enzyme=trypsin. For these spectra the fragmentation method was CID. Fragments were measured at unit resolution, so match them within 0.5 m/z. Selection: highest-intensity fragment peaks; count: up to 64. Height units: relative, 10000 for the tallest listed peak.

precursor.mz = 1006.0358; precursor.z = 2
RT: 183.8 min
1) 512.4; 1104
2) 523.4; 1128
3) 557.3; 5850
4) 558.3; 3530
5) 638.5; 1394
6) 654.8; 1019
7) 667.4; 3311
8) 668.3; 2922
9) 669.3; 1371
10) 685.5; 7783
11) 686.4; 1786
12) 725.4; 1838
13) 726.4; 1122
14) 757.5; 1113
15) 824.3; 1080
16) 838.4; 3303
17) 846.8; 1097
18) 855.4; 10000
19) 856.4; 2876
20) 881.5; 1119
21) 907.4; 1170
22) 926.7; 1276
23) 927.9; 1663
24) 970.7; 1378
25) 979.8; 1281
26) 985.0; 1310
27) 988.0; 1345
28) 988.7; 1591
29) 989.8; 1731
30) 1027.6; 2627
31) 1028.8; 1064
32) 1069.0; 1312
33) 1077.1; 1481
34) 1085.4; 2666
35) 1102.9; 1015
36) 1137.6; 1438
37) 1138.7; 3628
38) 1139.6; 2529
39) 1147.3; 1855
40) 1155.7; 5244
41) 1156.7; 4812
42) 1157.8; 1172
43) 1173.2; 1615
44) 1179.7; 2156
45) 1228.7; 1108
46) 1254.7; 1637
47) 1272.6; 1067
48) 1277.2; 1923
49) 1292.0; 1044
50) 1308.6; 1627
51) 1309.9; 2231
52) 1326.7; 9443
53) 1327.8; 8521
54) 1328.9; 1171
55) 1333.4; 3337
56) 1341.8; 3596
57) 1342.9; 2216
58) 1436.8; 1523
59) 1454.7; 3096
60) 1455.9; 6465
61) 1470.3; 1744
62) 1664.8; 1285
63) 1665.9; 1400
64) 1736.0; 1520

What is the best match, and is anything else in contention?
DAQELLSVQTAAVQPLAEK (99%)

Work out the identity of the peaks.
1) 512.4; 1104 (?)
2) 523.4; 1128 (?)
3) 557.3; 5850 (y5 or b5)
4) 558.3; 3530 (?)
5) 638.5; 1394 (?)
6) 654.8; 1019 (?)
7) 667.4; 3311 (y6-H2O)
8) 668.3; 2922 (?)
9) 669.3; 1371 (?)
10) 685.5; 7783 (y6)
11) 686.4; 1786 (y6+i)
12) 725.4; 1838 (?)
13) 726.4; 1122 (?)
14) 757.5; 1113 (b7)
15) 824.3; 1080 (?)
16) 838.4; 3303 (b8-H2O)
17) 846.8; 1097 (?)
18) 855.4; 10000 (y8)
19) 856.4; 2876 (?)
20) 881.5; 1119 (?)
21) 907.4; 1170 (?)
22) 926.7; 1276 (y9)
23) 927.9; 1663 (?)
24) 970.7; 1378 (?)
25) 979.8; 1281 (?)
26) 985.0; 1310 (?)
27) 988.0; 1345 (?)
28) 988.7; 1591 (?)
29) 989.8; 1731 (?)
30) 1027.6; 2627 (y10)
31) 1028.8; 1064 (y10+i)
32) 1069.0; 1312 (?)
33) 1077.1; 1481 (?)
34) 1085.4; 2666 (b10)
35) 1102.9; 1015 (?)
36) 1137.6; 1438 (y11-H2O)
37) 1138.7; 3628 (?)
38) 1139.6; 2529 (?)
39) 1147.3; 1855 (?)
40) 1155.7; 5244 (y11)
41) 1156.7; 4812 (?)
42) 1157.8; 1172 (?)
43) 1173.2; 1615 (?)
44) 1179.7; 2156 (?)
45) 1228.7; 1108 (?)
46) 1254.7; 1637 (y12)
47) 1272.6; 1067 (?)
48) 1277.2; 1923 (?)
49) 1292.0; 1044 (?)
50) 1308.6; 1627 (?)
51) 1309.9; 2231 (?)
52) 1326.7; 9443 (b13)
53) 1327.8; 8521 (b13+i)
54) 1328.9; 1171 (?)
55) 1333.4; 3337 (?)
56) 1341.8; 3596 (y13)
57) 1342.9; 2216 (y13+i)
58) 1436.8; 1523 (y14-H2O or b14-H2O)
59) 1454.7; 3096 (b14 or y14)
60) 1455.9; 6465 (?)
61) 1470.3; 1744 (?)
62) 1664.8; 1285 (b16)
63) 1665.9; 1400 (b16+i)
64) 1736.0; 1520 (b17)

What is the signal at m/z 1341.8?
m/z 1341.8 is assigned as y13, that is, the last 13 residues (SVQTAAVQPLAEK), charge 1+.

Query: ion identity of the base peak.
m/z 855.4: y8, the last 8 residues (AVQPLAEK), charge 1+.